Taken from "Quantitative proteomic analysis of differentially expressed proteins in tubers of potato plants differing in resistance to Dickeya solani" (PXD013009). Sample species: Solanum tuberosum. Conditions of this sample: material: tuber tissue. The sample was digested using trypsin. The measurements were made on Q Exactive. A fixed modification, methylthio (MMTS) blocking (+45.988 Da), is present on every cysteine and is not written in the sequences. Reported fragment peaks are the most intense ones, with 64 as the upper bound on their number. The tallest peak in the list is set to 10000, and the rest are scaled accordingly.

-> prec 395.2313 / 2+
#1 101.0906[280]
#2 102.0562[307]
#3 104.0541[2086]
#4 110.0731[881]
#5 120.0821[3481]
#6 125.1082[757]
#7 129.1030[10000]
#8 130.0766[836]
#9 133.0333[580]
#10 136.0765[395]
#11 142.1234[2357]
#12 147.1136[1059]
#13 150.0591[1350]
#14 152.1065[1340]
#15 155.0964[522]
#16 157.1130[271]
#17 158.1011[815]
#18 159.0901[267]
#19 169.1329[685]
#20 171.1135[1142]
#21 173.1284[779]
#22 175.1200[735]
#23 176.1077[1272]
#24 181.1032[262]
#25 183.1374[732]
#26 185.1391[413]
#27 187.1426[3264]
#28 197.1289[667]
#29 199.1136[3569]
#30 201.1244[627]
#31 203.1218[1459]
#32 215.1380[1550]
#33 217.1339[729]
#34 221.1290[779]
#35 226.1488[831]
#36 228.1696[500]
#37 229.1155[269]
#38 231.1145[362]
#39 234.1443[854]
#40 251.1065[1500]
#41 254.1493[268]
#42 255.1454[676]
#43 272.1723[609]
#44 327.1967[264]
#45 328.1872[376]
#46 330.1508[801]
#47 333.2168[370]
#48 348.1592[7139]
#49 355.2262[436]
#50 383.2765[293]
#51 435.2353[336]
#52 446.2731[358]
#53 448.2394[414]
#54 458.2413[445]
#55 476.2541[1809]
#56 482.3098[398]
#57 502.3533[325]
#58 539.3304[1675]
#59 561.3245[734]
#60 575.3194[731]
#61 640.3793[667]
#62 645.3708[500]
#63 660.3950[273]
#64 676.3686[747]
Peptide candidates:
#1 LTVKPTM [50%]
#2 ITVKPTM [50%]
Neutral mass: 788.448 Da
Assignments, assuming the first: 348.1592 (y3); 187.1426 (a2); 104.0541 (immonium M); 476.2541 (y4); 215.1380 (b2); 251.1065 (y2); 150.0591 (y1); 330.1508 (y3-H2O); 676.3686 (y6); 575.3194 (y5); 197.1289 (b2-H2O); 458.2413 (y4-H2O)